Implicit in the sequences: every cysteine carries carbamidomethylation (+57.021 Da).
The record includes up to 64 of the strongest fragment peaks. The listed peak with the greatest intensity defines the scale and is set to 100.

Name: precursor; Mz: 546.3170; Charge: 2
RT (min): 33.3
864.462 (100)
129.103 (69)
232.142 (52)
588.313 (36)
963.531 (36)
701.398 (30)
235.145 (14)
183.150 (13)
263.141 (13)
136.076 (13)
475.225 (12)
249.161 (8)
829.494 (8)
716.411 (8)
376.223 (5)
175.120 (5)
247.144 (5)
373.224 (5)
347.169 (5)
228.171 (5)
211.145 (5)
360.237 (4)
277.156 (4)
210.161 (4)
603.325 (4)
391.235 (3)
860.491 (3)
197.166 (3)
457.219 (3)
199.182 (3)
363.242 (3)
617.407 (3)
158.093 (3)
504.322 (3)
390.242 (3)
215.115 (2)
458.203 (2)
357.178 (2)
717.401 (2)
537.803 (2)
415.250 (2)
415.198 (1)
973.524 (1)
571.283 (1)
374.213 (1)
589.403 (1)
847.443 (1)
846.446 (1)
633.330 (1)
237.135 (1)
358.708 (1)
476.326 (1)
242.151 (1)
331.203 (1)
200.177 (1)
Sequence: KVYLLQDGR (0.99)
Modified residues: none
Monoisotopic mass: 1090.6135 Da
Mass error: +5.4 ppm
Share of listed intensity explained: 75%
Species: Homo sapiens
Observed mass: 1090.619 Da
Residues whose order the peaks leave open: none
What each peak is: {"y1": 175.12, "y2": 232.14, "y3": 347.17, "y4": 475.23, "y5": 588.31, "y6": 701.40, "y7": 864.46, "y8": 963.53, "b2": 228.17, "b3": 391.24, "b4": 504.32, "b5": 617.41, "b7": 860.49, "y1-NH3": 158.09, "y2-NH3": 215.12, "y4-H2O": 457.22, "y4-NH3": 458.20, "y5-NH3": 571.28, "y7-H2O": 846.45, "y7-NH3": 847.44, "b2-H2O": 210.16, "b2-NH3": 211.15, "b3-H2O": 373.22, "b3-NH3": 374.21, "a2": 200.18, "a3": 363.24, "a4": 476.33, "p-NH3^2": 537.80, "int(VY-CO)": 235.15, "int(LQ)": 242.15, "int(YL-CO)": 249.16, "int(VY)": 263.14, "int(YL)": 277.16, "int(LQD)": 357.18, "int(VYL)": 376.22, "int(YLL)": 390.24, "immonium Y": 136.08}

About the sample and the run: organism=Homo sapiens. The experiment used HCD for fragmentation.